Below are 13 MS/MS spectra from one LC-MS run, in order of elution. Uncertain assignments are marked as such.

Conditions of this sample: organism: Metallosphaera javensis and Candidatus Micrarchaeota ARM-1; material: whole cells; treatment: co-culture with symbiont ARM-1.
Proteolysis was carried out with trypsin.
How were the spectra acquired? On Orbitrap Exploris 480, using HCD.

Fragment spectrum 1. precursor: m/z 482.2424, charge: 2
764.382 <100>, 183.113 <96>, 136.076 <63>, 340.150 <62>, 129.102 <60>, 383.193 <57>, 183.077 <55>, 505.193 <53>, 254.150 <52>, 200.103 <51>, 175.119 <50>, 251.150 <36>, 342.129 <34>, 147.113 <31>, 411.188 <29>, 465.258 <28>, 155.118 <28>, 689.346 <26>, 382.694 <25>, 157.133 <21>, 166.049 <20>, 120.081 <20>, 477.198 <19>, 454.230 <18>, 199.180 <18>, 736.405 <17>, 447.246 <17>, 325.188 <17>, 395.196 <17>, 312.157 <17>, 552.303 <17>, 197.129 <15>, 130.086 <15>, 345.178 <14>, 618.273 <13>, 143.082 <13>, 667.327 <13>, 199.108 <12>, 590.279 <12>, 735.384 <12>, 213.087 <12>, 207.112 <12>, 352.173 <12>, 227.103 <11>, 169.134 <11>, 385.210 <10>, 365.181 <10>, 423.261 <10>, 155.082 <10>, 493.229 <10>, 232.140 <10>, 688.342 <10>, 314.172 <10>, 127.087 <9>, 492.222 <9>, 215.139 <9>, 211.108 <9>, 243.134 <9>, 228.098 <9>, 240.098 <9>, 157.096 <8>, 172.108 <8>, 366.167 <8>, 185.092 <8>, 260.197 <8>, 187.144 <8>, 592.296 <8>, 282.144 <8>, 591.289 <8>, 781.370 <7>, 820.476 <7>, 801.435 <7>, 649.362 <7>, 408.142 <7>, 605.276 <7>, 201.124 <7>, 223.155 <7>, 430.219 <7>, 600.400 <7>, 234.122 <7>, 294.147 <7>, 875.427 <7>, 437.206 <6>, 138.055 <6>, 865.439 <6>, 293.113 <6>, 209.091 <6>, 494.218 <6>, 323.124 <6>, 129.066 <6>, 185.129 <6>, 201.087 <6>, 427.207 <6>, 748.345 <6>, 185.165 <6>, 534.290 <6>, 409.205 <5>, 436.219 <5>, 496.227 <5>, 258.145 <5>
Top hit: AQPDEYLK - high
Calculated mass: 962.4709 Da
Matched intensity: 33%
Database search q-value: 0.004
Peak identities: y1-H2O at 129.102 | y1-NH3 at 130.086 | Imm-Y at 136.076 | y1 at 147.113 | a2 at 172.108 | b2-NH3 at 183.077 | b2 at 200.103 | y2 at 260.197 | int PDE at 342.129 | y6 2+ at 382.694 | int DEY at 408.142 | y3 at 423.261 | int PDEY at 505.193 | y4-H2O at 534.290 | y4 at 552.303 | int PDEYL at 618.273 | y5 at 667.327 | y6 at 764.382

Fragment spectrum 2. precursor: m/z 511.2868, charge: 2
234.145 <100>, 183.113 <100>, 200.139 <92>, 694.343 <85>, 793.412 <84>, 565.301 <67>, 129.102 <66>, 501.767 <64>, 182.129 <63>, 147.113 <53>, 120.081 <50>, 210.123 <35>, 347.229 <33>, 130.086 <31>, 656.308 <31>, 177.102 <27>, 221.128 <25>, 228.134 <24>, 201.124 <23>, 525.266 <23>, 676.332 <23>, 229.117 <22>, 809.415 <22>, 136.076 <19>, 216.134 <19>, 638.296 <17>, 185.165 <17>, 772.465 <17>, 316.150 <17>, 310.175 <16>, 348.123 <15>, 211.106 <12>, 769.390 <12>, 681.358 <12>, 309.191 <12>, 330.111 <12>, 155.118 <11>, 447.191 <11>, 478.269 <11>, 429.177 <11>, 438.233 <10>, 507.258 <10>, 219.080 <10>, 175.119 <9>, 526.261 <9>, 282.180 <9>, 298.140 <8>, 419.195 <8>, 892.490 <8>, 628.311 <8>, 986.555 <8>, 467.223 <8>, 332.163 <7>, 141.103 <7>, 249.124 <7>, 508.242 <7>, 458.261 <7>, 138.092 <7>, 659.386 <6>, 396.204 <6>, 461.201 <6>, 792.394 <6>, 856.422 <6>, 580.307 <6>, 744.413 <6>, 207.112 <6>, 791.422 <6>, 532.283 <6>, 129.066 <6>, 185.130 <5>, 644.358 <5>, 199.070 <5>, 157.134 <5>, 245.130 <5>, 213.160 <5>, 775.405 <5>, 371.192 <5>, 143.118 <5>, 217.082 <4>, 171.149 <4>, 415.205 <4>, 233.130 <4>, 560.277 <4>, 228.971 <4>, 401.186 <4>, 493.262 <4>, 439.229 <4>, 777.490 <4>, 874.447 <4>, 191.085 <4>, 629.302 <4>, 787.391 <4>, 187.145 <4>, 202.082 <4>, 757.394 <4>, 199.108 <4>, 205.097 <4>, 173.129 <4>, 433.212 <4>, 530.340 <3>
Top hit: LVQTIYER - moderate
Peak identities: Imm-Y at 136.076 | y1 at 175.119 | a2 at 185.165 | b2 at 213.160 | y6-H2O 2+ at 396.204 | y3 at 467.223 | y4 at 580.307 | y5 at 681.358 | y6-NH3 at 792.394 | y6 at 809.415

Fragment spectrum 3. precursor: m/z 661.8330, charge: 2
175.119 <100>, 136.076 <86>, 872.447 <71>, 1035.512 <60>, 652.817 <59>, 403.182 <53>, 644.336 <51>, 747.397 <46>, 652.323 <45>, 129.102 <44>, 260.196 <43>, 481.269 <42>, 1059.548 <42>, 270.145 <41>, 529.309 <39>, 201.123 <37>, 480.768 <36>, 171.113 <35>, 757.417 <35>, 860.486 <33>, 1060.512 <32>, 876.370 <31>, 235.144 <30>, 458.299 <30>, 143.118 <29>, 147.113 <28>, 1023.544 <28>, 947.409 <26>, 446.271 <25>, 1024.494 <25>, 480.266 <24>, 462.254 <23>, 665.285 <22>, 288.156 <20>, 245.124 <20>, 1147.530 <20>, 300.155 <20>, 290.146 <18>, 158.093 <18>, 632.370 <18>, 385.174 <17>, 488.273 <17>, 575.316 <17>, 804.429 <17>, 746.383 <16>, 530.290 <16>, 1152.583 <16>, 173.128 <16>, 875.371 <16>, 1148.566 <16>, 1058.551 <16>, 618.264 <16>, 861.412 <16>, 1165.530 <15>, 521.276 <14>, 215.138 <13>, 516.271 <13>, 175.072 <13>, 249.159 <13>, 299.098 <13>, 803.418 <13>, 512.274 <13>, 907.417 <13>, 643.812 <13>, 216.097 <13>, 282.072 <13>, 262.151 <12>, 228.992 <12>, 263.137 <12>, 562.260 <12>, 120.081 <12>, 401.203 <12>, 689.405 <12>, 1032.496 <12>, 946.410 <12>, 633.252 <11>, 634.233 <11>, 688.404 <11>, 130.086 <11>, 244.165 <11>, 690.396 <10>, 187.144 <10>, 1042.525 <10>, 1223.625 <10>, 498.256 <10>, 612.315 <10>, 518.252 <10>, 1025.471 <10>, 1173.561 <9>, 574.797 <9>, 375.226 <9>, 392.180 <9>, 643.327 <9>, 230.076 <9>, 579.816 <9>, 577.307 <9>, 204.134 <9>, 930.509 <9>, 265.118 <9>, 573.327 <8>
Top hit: SSLYDLDERPK - very high
Calculated mass: 1321.6514 Da
Matched intensity: 24%
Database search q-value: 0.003
Peak identities: y1-H2O at 129.102 | y1-NH3 at 130.086 | Imm-Y at 136.076 | y1 at 147.113 | b2 at 175.072 | y2 at 244.165 | b3-H2O at 270.145 | b3 at 288.156 | int LYD at 392.180 | y8 2+ at 518.252 | y4 at 529.309 | y9 2+ at 574.797 | y5 at 644.336 | y6 at 757.417 | y7 at 872.447 | y8 at 1035.512

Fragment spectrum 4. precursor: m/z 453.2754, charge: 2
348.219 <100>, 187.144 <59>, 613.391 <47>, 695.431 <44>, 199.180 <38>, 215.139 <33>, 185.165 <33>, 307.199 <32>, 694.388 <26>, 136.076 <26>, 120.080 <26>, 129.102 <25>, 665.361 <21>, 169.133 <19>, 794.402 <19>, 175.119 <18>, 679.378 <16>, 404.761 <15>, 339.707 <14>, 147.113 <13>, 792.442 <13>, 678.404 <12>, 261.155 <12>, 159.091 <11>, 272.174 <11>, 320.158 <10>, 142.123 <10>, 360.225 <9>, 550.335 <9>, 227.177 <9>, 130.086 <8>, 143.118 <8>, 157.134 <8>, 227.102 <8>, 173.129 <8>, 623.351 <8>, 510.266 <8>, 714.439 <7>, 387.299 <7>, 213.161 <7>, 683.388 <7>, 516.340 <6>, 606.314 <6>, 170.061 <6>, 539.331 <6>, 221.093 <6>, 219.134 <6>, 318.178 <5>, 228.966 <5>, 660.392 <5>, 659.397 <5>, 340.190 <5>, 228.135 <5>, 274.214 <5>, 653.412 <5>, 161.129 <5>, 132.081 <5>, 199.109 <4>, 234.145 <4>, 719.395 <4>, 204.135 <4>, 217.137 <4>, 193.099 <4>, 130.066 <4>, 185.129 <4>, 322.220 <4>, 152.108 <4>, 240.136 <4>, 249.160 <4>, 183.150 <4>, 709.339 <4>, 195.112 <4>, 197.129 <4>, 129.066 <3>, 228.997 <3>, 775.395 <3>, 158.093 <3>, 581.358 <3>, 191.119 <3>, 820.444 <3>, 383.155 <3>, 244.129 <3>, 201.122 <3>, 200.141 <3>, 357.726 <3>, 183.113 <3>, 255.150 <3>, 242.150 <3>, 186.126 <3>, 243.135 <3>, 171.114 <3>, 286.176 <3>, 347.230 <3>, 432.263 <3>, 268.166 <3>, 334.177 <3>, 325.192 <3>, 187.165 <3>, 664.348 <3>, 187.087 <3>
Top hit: LIGYVVNK - low
Peak identities: y1-H2O at 129.102 | y1-NH3 at 130.086 | Imm-Y at 136.076 | y1 at 147.113 | a2 at 199.180 | b2 at 227.177 | y2-NH3 at 244.129 | y2 at 261.155 | y6 2+ at 340.190 | y3 at 360.225 | y6 at 679.378

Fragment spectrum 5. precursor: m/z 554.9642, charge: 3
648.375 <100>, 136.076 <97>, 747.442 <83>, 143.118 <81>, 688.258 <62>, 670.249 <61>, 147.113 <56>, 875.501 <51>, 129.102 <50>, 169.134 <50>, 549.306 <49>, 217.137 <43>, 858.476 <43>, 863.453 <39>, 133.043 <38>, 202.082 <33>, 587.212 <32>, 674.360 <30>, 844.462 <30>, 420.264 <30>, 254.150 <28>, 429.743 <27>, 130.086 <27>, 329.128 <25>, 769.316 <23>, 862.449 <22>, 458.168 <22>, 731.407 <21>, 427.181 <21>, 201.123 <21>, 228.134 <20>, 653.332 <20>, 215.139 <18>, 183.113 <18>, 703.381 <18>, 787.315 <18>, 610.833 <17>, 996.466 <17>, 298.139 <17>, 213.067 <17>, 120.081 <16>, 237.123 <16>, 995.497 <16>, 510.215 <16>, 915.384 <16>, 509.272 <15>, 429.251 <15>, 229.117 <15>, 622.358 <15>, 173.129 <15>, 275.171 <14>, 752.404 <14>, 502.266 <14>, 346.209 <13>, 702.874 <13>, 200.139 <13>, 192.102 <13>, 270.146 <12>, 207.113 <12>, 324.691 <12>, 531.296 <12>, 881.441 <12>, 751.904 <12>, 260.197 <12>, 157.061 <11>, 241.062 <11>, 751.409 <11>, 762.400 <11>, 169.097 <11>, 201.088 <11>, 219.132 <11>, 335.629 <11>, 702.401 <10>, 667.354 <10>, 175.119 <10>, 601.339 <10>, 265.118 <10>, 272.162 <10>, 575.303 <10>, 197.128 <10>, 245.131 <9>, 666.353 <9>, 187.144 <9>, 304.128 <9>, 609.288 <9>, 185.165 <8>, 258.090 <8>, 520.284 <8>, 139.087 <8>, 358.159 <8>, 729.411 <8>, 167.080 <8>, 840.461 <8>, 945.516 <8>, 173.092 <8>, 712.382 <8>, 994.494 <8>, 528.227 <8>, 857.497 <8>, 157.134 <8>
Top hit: no confident match

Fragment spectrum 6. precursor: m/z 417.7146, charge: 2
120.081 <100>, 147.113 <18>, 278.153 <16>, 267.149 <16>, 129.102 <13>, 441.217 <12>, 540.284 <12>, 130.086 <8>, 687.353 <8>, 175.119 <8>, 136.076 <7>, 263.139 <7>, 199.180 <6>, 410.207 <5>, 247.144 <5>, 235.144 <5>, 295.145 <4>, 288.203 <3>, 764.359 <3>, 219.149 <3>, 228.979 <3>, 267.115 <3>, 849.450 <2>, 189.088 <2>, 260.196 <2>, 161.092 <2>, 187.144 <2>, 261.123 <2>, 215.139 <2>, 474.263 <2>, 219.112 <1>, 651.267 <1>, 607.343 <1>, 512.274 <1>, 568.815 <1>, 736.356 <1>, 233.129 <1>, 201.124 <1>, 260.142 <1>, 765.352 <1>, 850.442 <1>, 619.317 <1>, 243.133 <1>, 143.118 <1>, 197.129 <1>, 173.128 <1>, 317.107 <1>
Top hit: not identified

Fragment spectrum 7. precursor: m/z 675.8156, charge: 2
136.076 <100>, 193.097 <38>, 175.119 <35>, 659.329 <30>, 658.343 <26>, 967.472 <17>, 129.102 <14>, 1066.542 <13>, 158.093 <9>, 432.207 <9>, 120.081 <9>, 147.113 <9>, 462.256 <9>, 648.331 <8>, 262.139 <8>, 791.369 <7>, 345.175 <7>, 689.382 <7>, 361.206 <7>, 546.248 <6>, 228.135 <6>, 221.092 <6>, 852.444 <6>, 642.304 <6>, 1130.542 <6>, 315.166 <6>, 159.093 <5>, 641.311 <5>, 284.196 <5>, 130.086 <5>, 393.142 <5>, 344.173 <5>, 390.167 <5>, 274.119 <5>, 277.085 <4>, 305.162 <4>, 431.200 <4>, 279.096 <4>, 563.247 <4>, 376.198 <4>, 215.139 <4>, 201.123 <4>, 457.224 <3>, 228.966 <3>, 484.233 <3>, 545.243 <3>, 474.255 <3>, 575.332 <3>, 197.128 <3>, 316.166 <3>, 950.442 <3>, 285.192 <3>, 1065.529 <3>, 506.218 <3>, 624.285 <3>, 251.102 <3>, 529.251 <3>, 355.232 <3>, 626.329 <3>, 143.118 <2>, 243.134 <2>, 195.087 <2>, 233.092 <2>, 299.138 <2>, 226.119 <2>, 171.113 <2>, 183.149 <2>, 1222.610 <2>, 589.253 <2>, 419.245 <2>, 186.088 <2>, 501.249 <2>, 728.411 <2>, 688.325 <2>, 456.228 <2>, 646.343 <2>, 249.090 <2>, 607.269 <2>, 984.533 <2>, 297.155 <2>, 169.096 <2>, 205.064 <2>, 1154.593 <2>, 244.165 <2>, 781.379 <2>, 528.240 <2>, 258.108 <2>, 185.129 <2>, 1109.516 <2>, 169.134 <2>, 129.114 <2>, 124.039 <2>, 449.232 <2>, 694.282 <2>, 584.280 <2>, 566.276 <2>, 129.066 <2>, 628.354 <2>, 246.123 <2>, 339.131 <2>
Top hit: no confident match

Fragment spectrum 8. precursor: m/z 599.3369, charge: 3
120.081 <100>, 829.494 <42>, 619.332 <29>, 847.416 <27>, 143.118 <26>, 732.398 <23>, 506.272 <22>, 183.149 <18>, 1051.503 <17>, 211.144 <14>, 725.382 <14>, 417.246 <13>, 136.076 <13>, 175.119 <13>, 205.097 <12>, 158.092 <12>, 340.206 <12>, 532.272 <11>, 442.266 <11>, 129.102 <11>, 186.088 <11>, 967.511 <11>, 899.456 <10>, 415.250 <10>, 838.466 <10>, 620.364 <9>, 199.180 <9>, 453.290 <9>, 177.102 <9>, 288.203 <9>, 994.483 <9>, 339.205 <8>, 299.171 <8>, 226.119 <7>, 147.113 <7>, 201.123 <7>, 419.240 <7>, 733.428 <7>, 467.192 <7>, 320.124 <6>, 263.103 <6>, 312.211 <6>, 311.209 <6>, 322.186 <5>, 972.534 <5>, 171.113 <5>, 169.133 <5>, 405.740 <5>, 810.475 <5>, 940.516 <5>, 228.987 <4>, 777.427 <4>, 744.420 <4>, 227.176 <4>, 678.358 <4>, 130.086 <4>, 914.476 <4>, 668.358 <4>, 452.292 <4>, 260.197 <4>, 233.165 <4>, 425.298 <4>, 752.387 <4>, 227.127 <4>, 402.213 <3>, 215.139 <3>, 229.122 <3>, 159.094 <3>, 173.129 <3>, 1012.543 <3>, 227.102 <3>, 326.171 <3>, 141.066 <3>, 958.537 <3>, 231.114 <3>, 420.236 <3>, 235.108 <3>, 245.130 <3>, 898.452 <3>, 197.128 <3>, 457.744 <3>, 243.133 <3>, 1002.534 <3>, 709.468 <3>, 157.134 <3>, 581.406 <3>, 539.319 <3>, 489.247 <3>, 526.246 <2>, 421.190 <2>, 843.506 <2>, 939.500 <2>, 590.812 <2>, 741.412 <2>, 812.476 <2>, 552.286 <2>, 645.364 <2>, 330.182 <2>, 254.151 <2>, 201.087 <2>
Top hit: GEKLPAELEPLISPFR - very high
Calculated mass: 1794.9880 Da
Matched intensity: 33%
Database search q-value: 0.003
Peak identities: Imm-F at 120.081 | y1-NH3 at 158.092 | y1-NH3 M+1 at 159.094 | y1 at 175.119 | b5-H2O 2+ at 254.151 | y2 at 322.186 | y3-NH3 at 402.213 | y7 2+ at 415.250 | y3 at 419.240 | y4-NH3 at 489.247 | y4 at 506.272 | b7 at 725.382 | a8 at 810.475 | y7 at 829.494 | b8 at 838.466 | y8-H2O at 940.516 | y8 at 958.537 | b9 at 967.511

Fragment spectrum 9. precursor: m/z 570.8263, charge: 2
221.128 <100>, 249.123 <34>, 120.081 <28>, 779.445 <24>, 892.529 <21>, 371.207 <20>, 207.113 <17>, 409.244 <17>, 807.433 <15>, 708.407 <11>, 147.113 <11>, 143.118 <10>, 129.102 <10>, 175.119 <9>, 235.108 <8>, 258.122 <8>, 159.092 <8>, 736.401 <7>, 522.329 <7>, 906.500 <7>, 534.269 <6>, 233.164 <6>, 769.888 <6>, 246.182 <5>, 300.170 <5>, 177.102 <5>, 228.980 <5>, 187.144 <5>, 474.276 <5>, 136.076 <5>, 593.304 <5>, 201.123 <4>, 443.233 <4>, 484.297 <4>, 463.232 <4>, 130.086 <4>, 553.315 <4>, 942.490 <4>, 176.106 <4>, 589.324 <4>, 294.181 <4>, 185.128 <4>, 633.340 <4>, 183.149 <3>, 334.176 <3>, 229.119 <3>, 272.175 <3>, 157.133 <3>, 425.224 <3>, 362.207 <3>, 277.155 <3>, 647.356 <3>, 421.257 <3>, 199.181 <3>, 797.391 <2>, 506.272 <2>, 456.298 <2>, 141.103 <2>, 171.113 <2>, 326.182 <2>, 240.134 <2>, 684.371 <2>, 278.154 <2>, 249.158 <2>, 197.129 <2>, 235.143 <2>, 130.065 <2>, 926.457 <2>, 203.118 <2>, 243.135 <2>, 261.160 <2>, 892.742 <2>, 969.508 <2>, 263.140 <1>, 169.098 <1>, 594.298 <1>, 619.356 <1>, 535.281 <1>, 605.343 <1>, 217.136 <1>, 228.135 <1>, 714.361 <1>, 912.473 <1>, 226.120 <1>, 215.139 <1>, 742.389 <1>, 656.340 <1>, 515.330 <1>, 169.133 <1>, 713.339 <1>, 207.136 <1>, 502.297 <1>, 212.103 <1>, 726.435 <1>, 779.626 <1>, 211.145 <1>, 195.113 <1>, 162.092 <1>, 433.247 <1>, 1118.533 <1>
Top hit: no reliable match
A peptide near this m/z would explain some peaks: GILDREVEGFGDVFR, charge 3, m/z 570.29; its peaks: b2 at 171.113 | y1 at 175.119 | y3 at 421.257 | y5 at 593.304 | b6 at 684.371 | y7 at 797.391 | b8 at 912.473

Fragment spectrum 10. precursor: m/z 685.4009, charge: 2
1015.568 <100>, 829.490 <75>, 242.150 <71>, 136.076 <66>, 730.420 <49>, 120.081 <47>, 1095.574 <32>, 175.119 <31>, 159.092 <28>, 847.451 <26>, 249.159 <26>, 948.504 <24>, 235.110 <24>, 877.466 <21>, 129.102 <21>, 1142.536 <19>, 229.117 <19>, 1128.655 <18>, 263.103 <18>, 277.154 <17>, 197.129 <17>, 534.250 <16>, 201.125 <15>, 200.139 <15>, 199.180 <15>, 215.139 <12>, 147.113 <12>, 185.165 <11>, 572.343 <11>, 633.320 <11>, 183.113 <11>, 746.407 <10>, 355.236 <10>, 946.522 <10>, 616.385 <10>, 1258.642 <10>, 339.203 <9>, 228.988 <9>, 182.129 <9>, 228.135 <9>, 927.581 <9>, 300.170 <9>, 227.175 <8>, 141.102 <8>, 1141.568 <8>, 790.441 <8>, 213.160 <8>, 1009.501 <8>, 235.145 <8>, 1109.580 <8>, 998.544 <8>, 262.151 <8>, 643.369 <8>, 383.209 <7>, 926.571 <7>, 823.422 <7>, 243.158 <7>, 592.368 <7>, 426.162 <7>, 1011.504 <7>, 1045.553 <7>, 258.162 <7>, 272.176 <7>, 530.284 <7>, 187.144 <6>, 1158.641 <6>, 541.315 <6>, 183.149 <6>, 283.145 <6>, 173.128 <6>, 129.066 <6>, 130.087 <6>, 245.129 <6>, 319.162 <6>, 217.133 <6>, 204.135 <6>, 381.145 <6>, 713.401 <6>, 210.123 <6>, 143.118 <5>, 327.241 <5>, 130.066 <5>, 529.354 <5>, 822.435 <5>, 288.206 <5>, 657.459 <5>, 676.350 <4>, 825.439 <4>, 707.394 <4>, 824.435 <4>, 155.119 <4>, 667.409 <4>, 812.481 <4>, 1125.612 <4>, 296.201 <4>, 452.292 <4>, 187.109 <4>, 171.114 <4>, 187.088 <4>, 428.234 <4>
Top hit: not identified

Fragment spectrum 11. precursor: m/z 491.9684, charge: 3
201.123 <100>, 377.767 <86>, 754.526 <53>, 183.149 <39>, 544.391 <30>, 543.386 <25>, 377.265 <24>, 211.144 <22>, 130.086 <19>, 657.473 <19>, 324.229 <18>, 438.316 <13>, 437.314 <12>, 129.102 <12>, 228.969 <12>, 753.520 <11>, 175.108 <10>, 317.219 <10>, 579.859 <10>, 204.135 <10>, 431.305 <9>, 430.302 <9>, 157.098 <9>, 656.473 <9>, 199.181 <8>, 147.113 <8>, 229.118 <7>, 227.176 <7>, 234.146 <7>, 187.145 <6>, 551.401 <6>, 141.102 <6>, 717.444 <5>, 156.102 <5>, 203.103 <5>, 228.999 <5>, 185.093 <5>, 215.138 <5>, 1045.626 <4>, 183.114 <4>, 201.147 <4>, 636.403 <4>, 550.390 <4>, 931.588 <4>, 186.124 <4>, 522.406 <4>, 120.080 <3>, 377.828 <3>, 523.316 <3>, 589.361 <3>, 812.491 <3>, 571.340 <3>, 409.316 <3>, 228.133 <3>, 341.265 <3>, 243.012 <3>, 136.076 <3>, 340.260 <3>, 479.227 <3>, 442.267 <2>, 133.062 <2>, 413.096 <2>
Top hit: TTILNTIKEILSK - high
Calculated mass: 1472.8814 Da
Matched intensity: 14%
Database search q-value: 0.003
Peak identities: y1-H2O at 129.102 | y1-NH3 at 130.086 | y1 at 147.113 | a2 at 175.108 | b2-H2O at 185.093 | b2 at 203.103 | y2 at 234.146 | y9 2+ at 523.316 | y5-H2O at 571.340 | y10 2+ at 579.859 | y5 at 589.361 | y11 2+ at 636.403 | y6 at 717.444 | y8 at 931.588 | y9 at 1045.626

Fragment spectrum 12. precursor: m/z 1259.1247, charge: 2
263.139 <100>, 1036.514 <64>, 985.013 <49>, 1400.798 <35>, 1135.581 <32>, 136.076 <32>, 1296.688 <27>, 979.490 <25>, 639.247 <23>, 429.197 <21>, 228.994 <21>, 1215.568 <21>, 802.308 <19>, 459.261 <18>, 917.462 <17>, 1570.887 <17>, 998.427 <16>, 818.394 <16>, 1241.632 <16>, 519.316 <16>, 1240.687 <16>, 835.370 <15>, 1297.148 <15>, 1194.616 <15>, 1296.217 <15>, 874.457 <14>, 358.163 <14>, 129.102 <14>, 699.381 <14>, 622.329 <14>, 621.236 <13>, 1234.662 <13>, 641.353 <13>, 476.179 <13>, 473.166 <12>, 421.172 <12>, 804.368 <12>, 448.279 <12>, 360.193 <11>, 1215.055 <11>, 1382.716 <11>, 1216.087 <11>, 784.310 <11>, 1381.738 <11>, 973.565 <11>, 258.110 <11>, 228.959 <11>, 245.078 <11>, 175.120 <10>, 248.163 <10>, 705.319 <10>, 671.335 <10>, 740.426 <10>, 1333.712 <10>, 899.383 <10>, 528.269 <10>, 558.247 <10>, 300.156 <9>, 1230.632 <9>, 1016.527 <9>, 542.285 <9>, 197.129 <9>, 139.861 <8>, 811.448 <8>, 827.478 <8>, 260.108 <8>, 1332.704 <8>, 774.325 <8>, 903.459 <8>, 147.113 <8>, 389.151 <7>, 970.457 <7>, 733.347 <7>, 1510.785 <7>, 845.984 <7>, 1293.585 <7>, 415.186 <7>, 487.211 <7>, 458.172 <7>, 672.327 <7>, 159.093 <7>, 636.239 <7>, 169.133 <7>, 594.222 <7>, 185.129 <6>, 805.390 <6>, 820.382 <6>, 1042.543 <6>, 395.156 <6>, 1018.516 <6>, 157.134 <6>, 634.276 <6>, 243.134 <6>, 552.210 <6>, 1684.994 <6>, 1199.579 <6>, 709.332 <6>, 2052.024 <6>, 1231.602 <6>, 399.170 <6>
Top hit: unidentified

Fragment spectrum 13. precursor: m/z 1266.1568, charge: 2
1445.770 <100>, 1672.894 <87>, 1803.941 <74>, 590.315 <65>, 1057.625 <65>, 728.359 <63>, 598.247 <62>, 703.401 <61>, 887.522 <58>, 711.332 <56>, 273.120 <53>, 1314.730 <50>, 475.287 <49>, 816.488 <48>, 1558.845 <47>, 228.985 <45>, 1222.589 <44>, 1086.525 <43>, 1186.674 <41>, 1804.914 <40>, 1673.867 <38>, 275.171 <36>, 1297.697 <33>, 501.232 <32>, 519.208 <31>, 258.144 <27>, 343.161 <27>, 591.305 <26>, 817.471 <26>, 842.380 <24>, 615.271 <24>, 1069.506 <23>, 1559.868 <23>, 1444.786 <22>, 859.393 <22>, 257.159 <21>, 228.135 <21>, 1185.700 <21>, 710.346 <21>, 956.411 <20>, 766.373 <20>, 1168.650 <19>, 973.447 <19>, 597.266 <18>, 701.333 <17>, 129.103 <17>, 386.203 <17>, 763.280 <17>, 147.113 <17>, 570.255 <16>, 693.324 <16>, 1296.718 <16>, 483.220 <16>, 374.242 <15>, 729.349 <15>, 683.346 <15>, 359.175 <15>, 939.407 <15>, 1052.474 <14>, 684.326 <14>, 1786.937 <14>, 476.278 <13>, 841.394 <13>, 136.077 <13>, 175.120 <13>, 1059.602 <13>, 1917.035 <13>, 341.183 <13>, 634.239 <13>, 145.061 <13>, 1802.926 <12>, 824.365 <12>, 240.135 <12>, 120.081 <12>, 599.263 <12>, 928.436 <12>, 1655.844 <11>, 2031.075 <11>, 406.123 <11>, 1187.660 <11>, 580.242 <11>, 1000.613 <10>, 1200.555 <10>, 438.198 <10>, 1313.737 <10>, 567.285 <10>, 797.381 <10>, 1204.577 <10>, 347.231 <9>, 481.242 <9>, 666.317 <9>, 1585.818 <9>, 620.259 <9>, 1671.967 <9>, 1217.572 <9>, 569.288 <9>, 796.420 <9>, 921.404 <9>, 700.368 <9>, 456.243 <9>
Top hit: no peptide assigned
A peptide near this m/z would explain some peaks: SGQLDNLMNLMQQGLALLDTVQK, charge 2, m/z 1265.65; its peaks: b2 at 145.061 | y1 at 147.113 | b3 at 273.120 | y2 at 275.171 | y3 at 374.242 | b4 at 386.203 | y4 at 475.287 | b5 at 501.232 | y5 at 590.315 | b6 at 615.271 | y6 at 703.401 | b7 at 728.359 | y7 at 816.488 | b8 at 859.393 | y8 at 887.522 | b9 at 973.447 | y10 at 1057.625 | b10 at 1086.525 | b11 at 1217.572 | y12 at 1313.737 | y13 at 1444.786